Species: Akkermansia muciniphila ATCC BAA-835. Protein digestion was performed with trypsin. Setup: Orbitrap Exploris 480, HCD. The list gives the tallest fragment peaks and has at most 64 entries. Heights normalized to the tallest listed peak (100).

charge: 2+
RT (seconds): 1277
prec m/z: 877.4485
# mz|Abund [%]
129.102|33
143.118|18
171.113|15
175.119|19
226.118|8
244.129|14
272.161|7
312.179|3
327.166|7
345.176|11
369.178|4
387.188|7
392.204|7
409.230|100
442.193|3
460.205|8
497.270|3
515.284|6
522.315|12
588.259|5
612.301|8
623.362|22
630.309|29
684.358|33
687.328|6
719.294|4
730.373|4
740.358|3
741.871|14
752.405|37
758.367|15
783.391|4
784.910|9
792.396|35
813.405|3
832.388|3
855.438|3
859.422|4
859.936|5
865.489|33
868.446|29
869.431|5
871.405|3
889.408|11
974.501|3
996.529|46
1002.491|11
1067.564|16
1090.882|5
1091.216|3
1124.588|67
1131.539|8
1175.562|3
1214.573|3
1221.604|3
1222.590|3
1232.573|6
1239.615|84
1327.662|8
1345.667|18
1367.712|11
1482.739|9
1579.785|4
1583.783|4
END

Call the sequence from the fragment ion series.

The precursor ion at m/z 877.4485 carries charge 2+, so its neutral mass is 1752.882 Da.

y ions read from the C-terminal end; the starting point is water plus a proton (19.018):
y1 175.119: +156.101 = R
y2 312.179: +137.060 = H
y3 409.230: +97.051 = P
y4 522.315: +113.085 = L/I
y5 623.362: +101.047 = T
y6 752.405: +129.043 = E
y7 865.489: +113.084 = L/I
y8 996.529: +131.040 = M
y9 1067.564: +71.035 = A
y10 1124.588: +57.024 = G
y11 1239.615: +115.027 = D
y12 1367.712: +128.097 = K
y13 1482.739: +115.027 = D
y14 1583.783: +101.044 = T
The last y ion falls 170.11 short of MH+, which corresponds to possibly A + V, or G + L/I (order not shown)

b series, reading in from the N-terminus, initial value a proton (1.007):
b2 171.113: +170.106 = possibly A + V, or G + L/I (order not shown)
b3 272.161: +101.048 = T
b4 387.188: +115.027 = D
b5 515.284: +128.096 = K
b6 630.309: +115.025 = D
b7 687.328: +57.019 = G
b8 758.367: +71.039 = A
b9 889.408: +131.041 = M
b10 1002.491: +113.083 = L/I
b11 1131.539: +129.048 = E
b12 1232.573: +101.034 = T
b13 1345.667: +113.094 = L/I
b15 1579.785: +234.118 = possibly A + Y, or F + S, or H + P (order not shown)
Whole peptide (MH+, less water) minus the last b ion: 156.09 = R

Combined: (170.106 Da)TDKDGAMLETLPHR. These steps give only the mass of each gap. L is written for L/I.

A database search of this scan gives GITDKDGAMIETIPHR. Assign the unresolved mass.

The gap of 170.106 is GI, calculated 170.106.
Whole peptide: calculated 1752.883 Da, measured 1752.882.

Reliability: near certain, 99%
Peak labels:
y1 +R	175.12
y2 +H	312.18
y3 +P	409.23
y4 +I	522.32
y5 +T	623.36
y6 +E	752.41
y7 +I	865.49
y8 +M	996.53
y9 +A	1067.56
y10 +G	1124.59
y11 +D	1239.62
y12 +K	1367.71
y12++	684.36
y13 +D	1482.74
y13++	741.87
y14 +T	1583.78
y14++	792.40
b2 +GI	171.11
b3 +T	272.16
b4 +D	387.19
b5 +K	515.28
b6 +D	630.31
b7 +G	687.33
b8 +A	758.37
b9 +M	889.41
b10 +I	1002.49
b11 +E	1131.54
b12 +T	1232.57
b13 +I	1345.67
b15 +PH	1579.79
y3-NH3	392.20
y11-H2O	1221.60
y11-NH3	1222.59
y14-H2O++	783.39
b4-H2O	369.18
b5-H2O	497.27
b6-H2O	612.30
b8-H2O	740.36
b9-H2O	871.41
b12-H2O	1214.57
b13-H2O	1327.66
a2	143.12
a8	730.37
a10	974.50
parent-H2O++	868.45
int DK	244.13
int TDK-H2O	327.17
int TDK	345.18
int TDKD	460.21